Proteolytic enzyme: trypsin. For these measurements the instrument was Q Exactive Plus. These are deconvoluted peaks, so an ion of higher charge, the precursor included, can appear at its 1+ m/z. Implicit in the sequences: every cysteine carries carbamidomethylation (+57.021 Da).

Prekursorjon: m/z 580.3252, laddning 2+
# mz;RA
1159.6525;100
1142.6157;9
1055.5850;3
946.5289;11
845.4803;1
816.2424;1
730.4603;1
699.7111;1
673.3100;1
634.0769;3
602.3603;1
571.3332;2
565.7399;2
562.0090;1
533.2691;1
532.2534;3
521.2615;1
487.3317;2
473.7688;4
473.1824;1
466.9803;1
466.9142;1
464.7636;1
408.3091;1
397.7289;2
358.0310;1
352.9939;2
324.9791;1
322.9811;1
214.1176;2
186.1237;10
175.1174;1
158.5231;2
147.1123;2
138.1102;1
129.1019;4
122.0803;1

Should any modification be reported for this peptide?
None.

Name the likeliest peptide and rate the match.
* NVTDKDKALR (prob. 0.99)

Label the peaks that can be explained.
  175.1174 y1
  186.1237 a2
  214.1176 b2
  464.7636 y8-H2O++
  473.7688 y8++
  487.3317 y4
  602.3603 y5
  673.3100 b6
  730.4603 y6
  845.4803 y7
  946.5289 y8